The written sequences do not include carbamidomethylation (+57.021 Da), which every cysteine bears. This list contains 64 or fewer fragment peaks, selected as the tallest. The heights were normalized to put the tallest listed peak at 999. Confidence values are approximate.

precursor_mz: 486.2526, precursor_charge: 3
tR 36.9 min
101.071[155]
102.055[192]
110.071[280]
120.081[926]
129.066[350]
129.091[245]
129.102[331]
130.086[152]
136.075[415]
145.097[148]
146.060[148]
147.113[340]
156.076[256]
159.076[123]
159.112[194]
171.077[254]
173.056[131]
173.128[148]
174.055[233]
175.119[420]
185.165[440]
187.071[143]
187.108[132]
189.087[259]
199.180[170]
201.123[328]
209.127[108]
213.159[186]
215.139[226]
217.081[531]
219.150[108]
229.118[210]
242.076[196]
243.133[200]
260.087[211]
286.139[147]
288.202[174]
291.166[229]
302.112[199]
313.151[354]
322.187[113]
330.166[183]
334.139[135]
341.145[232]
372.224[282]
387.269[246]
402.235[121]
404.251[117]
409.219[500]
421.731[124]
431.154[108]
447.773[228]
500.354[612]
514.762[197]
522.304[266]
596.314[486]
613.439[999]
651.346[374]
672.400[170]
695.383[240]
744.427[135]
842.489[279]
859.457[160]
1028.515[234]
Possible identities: {"TDLVGEFVGHTGPK": "99%"}
PTMs: none
Chemical formula: C65H101N17O21
Monoisotopic mass: 1455.7358 Da
Backbone bonds with an ion: 8 of 13
Order not fixed by the main ion series: T1-D2, G5-E6, G9-H10, T11-P13
Ions assigned:
101.071[155] = ?
102.055[192] = immonium E
110.071[280] = immonium H
120.081[926] = immonium F
129.066[350] = ?
129.091[245] = ?
129.102[331] = y1-H2O
130.086[152] = y1-NH3
136.075[415] = ?
145.097[148] = ?
146.060[148] = ?
147.113[340] = y1
156.076[256] = ?
159.076[123] = ?
159.112[194] = ?
171.077[254] = ?
173.056[131] = ?
173.128[148] = ?
174.055[233] = ?
175.119[420] = ?
185.165[440] = ?
187.071[143] = ?
187.108[132] = ?
189.087[259] = a2
199.180[170] = ?
201.123[328] = ?
209.127[108] = ?
213.159[186] = ?
215.139[226] = ?
217.081[531] = b2
219.150[108] = ?
229.118[210] = ?
242.076[196] = ?
243.133[200] = ?
260.087[211] = ?
286.139[147] = int(VGE)
288.202[174] = ?
291.166[229] = ?
302.112[199] = ?
313.151[354] = ?
322.187[113] = ?
330.166[183] = b3
334.139[135] = int(GEF)
341.145[232] = ?
372.224[282] = ?
387.269[246] = ?
402.235[121] = y4
404.251[117] = ?
409.219[500] = ?
421.731[124] = y8^2+
431.154[108] = ?
447.773[228] = ?
500.354[612] = ?
514.762[197] = y10^2+
522.304[266] = ?
596.314[486] = y6
613.439[999] = ?
651.346[374] = ?
672.400[170] = ?
695.383[240] = y7
744.427[135] = ?
842.489[279] = ?
859.457[160] = ?
1028.515[234] = y10

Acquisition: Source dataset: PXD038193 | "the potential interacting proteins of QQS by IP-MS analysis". The sample is from Arabidopsis thaliana. Recorded for this sample: material: anthers; time: flower stage 12-15; genotype: QQS overexpression (35S:QQS-GFP); extract: anti-GFP immunoprecipitation. Proteins were proteolysed with trypsin. Which instrument and fragmentation? LTQ and HCD.